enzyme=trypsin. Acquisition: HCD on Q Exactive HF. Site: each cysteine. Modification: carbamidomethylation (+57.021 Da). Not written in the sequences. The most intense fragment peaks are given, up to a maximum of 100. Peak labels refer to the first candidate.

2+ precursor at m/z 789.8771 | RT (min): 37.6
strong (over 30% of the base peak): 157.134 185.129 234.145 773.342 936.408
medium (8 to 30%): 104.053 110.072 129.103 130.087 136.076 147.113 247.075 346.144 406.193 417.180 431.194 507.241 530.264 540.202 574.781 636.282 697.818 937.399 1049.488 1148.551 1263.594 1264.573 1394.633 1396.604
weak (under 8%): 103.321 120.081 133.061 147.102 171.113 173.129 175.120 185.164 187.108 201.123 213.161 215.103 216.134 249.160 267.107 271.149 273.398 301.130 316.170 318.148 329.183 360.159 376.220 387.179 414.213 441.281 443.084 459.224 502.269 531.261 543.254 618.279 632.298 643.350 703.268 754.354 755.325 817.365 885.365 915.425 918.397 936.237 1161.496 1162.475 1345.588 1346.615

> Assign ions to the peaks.
ion	m/z
M immonium	104.053
H immonium	110.072
y1-H2O	129.103
y1-NH3	130.087
Y immonium	136.076
y1	147.113
a2	157.134
b2	185.129
internal-VL-CO	185.164
internal-DV-CO	187.108
internal-VL	213.161
internal-DV	215.103
y2-H2O	216.134
y2	234.145
internal-MD	247.075
internal-HE	267.107
internal-YH	301.130
b3	316.170
internal-MDV	346.144
internal-IMD	360.159
internal-VLY	376.220
y7++	387.179
y4	406.193
internal-LYH	414.213
b4	431.194
internal-IMDV	459.224
a5	502.269
y5	507.241
b5	530.264
internal-LYHE	543.254
y10++	574.781
y6-H2O	618.279
y11++	632.298
y6	636.282
b6	643.350
y12++	697.818
y13++	754.354
y7-H2O	755.325
y7	773.342
y8-H2O	918.397
y8	936.408
y9	1049.488
y10	1148.551
y11	1263.594
y12	1394.633

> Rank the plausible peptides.
AIMDVLYHETGDSK (0.99)

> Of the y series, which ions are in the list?
y1, y2, y4, y5, y6, y7, y8, y9, y10, y11, y12 and y13.

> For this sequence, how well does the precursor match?
Since the calculated m/z is 789.8771, the error works out to +0.1 ppm.

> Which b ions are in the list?
b2, b3, b4, b5 and b6.